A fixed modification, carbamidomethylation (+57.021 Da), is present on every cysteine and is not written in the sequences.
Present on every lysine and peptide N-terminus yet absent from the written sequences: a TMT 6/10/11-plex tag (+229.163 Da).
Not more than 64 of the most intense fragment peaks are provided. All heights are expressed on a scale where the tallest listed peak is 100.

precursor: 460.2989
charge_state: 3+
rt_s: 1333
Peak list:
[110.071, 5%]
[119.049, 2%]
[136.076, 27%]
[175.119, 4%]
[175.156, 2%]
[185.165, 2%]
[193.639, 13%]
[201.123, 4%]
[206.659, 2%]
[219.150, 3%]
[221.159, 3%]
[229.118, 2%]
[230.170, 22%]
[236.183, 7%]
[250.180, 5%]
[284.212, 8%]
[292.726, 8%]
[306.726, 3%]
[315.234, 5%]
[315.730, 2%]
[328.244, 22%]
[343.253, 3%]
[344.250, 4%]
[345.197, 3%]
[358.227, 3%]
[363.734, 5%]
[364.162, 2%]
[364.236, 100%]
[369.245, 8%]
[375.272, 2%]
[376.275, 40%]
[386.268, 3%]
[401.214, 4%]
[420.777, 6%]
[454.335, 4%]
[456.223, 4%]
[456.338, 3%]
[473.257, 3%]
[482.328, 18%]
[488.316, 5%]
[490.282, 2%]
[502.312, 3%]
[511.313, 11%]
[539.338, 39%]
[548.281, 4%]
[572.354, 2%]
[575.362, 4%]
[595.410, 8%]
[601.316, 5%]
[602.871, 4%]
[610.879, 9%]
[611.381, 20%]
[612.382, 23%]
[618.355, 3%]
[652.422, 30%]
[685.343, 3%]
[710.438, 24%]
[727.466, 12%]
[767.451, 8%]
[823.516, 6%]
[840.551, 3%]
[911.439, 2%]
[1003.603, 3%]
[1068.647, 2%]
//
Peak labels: [(136.076, "Imm-Y"), (193.639, "b1 2+"), (201.123, "internal ID-CO"), (229.118, "internal ID"), (230.170, "cleaved tag"), (250.180, "b2 2+"), (306.726, "b3 2+"), (364.236, "b4 2+"), (376.275, "y1"), (386.268, "b1"), (420.777, "b5 2+"), (482.328, "b2-NH3"), (502.312, "b6 2+"), (539.338, "y2"), (595.410, "b3-NH3"), (652.422, "y3"), (710.438, "b4-NH3"), (727.466, "b4"), (767.451, "y4"), (823.516, "b5-NH3"), (840.551, "b5"), (1003.603, "b6")]
Assignment: RLIDLYK
Confidence: 0.99
Molecular formula: C59[13C]8H113N13[15N]2O15; Theoretical neutral mass: 1377.8750 Da; Matched intensity: 63%; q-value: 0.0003; Measured neutral mass: 1377.875 Da; Order not shown by the fragments: none

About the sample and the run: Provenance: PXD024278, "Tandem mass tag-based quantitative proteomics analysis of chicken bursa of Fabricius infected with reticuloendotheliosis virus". Sampled organism(s): Gallus gallus. Recorded for this sample: strain: specific-pathogen-free chicken; material: bursa of Fabricius; fraction: 5. The digestion used trypsin. Measured on Q Exactive Plus (HCD).